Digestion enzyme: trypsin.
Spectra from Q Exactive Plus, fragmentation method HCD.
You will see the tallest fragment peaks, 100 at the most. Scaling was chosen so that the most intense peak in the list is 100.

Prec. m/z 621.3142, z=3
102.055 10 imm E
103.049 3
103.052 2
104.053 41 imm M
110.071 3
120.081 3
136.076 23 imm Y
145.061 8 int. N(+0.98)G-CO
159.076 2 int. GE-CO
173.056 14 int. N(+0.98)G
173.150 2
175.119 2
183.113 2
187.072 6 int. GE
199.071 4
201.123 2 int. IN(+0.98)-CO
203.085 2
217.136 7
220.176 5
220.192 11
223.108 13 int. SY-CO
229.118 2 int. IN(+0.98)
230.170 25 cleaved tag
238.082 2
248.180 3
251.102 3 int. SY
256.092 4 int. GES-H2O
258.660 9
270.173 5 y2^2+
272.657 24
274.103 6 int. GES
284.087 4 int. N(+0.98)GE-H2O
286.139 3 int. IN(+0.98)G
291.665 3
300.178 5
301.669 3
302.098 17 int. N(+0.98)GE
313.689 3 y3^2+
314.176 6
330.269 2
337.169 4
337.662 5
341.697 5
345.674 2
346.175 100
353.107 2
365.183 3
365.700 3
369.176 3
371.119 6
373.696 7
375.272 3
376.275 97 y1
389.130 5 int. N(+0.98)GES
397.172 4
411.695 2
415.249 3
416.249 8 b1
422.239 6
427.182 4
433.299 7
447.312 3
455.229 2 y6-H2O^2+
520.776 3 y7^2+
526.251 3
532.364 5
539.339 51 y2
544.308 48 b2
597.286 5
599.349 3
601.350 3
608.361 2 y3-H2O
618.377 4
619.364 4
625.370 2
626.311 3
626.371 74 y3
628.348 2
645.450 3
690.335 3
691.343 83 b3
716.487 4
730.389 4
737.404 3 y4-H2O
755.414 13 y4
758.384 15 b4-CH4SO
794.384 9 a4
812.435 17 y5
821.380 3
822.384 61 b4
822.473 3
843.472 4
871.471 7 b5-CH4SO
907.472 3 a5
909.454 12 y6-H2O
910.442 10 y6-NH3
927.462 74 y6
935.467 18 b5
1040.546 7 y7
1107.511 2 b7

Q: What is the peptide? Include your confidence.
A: (+229.16)-WQM(+15.99)MIN(+0.98)GESYK(+229.16) (confidence 99%)

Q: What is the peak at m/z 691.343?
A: The peak at m/z 691.343 is b3: the first 3 residues (WQM), charge 1+.

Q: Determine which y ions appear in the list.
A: y1, y2, y3, y4, y5, y6 and y7.

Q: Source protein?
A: Adenylyl-sulfate reductase subunit alpha (DQK91_00230, A0A6P1ZPA3), residues 161 to 171.